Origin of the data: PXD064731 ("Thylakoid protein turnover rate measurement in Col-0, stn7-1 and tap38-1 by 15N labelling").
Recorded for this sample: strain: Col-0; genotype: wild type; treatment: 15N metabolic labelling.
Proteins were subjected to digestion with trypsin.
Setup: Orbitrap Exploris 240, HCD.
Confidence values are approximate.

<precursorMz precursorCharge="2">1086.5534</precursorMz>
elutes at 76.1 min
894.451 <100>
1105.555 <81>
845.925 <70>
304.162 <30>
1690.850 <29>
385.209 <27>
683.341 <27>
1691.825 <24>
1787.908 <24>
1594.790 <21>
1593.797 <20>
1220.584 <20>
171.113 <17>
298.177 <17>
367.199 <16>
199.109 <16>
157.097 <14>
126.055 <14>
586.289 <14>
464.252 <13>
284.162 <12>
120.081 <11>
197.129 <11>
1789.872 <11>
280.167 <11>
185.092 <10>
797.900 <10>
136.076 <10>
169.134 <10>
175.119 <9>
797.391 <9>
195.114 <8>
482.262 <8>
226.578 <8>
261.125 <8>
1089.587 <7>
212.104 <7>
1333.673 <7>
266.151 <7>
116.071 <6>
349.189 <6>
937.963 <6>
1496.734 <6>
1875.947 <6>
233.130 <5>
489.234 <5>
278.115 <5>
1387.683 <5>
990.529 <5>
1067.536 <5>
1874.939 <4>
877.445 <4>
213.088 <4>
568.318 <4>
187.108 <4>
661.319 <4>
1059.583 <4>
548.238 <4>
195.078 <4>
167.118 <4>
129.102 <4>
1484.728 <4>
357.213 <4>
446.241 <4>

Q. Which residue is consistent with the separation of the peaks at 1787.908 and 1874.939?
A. The observed gap, 87.031, agrees with the residue mass of serine (S), 87.032.

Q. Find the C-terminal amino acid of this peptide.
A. R (arginine).

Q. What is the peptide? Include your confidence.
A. TPVSPPPYIDPYALLEDER
Conf.: confident

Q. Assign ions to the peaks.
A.
y(15)++ 894.451
y(9) 1105.555
y(14)++ 845.925
y(2) 304.162
y(14) 1690.850
b(4) 385.209
internal PPPYID 683.341
y(15) 1787.908
y(13) isotope 1594.790
y(13) 1593.797
y(10) 1220.584
a(2) 171.113
b(3) 298.177
b(4)-H2O 367.199
b(2) 199.109
internal SP-CO 157.097
internal PPYID 586.289
b(5)-H2O 464.252
internal PVS 284.162
internal PV 197.129
b(3)-H2O 280.167
internal SP 185.092
Y immonium 136.076
internal PV-CO 169.134
y(1) 175.119
y(13)++ 797.391
internal PP 195.114
b(5) 482.262
internal PY 261.125
y(11) 1333.673
internal PVS-H2O 266.151
y(16)++ 937.963
y(12) 1496.734
y(16) isotope 1875.947
internal PY-CO 233.130
internal PYID 489.234
b(10) 1067.536
y(16) 1874.939
internal DP 213.088
internal PPPYI 568.318
internal VS 187.108
y(5) 661.319
y(4) 548.238
internal PP-CO 167.118
a(4) 357.213